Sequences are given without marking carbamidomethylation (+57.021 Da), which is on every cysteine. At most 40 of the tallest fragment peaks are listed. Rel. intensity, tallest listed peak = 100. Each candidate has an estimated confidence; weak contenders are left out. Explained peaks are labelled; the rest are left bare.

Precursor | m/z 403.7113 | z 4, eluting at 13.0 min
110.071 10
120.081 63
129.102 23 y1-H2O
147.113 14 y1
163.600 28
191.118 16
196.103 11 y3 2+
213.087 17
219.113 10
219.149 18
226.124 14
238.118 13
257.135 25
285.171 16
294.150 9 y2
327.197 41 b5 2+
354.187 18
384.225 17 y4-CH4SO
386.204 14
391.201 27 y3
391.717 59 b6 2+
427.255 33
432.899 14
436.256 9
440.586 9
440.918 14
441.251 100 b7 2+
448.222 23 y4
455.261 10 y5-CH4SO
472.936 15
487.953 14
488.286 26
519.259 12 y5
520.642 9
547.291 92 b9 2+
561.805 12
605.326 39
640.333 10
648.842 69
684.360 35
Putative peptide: RKRPDEVPDAGPM[Oxidation]K
Estimated probability: 99%
PTMs: oxidation on M13
Explained intensity: 43%
Neutral mass: 1610.816 Da

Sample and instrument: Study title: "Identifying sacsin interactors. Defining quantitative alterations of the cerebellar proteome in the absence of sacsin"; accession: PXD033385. Species listed for the study: Homo sapiens and Mus musculus. Sample conditions: strain: C57BL/6; material: cerebellum; genotype: wild type; extract: whole tissue lysate (8 M urea); method: Orbitrap Exploris 480. The proteins had been digested by trypsin. The experiment used HCD for fragmentation.